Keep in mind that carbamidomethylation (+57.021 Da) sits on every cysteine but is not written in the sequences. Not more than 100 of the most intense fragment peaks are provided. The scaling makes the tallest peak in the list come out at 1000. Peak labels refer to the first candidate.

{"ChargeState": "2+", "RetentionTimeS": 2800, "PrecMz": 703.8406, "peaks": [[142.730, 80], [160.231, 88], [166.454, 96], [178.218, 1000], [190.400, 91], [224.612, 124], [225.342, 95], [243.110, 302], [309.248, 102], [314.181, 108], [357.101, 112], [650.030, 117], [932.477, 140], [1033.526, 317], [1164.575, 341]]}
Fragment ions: y8 at 1164.58 | y7 at 1033.53 | b2 at 243.11 | y6 at 932.48
ID: NQMTVK(gg)EWEK
Confidence in the match: likely, 75%
Alternative assignments: NQMTVKEWEK(gg) [long shot, 15%]
Source protein: DNA replication licensing factor MCM6 (MCM6, Q14566) | Position in protein: 327-336

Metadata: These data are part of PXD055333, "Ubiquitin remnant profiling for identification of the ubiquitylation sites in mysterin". The material is from Homo sapiens. Sample details: strain: HEK293T; material: cells; extract: K-ε-GG ubiquitin remnant peptide enrichment. Peptides were generated by digestion with trypsin. MS instrument: Orbitrap Fusion Lumos | fragmentation: HCD.